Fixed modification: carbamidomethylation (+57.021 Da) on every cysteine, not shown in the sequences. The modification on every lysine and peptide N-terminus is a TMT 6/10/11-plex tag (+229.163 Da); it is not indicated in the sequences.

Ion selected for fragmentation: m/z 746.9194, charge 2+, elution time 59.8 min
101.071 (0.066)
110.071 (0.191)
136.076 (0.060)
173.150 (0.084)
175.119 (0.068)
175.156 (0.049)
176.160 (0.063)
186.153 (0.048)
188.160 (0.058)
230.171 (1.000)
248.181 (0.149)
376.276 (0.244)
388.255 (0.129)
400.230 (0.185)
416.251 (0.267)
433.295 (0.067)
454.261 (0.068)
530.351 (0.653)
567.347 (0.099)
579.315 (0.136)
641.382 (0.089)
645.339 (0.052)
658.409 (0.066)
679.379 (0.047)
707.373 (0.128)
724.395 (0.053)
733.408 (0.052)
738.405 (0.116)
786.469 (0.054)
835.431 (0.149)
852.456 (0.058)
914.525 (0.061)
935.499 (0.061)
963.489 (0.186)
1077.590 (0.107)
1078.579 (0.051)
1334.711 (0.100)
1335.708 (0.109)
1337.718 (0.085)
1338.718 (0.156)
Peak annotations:
- immonium Q, 101.071
- immonium Y, 136.076
- cleaved tag, 230.171
- y1, 376.276
- a1, 388.255
- b1, 416.251
- y2, 433.295
- y3, 530.351
- b2, 579.315
- y4-NH3, 641.382
- y4, 658.409
- a3, 679.379
- b3, 707.373
- parent-NH3^2, 738.405
- y5, 786.469
- b4, 835.431
- y6, 914.525
- a5, 935.499
- b5, 963.489
- y7, 1077.590
Top candidate: WYQQQPGK - 99%
Mods: only the fixed ones
Formula: C64[13C]8H107N15[15N]2O17
Mass error: +0.2 ppm
Matched intensity: 67%
Bond coverage: 7 of 7
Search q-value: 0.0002
Order not shown by the fragments: none

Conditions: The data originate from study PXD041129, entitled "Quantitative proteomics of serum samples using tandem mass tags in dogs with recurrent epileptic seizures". Sample species: Canis lupus. Serum proteins reduced, alkylated, acetone precipitated, trypsin digested, TMT six-plex labeled, combined with internal standard pool; nanoLC C18 120 min gradient, Q Exactive Plus DDA Top8. Experimental condition: material: serum. The sample was digested using trypsin.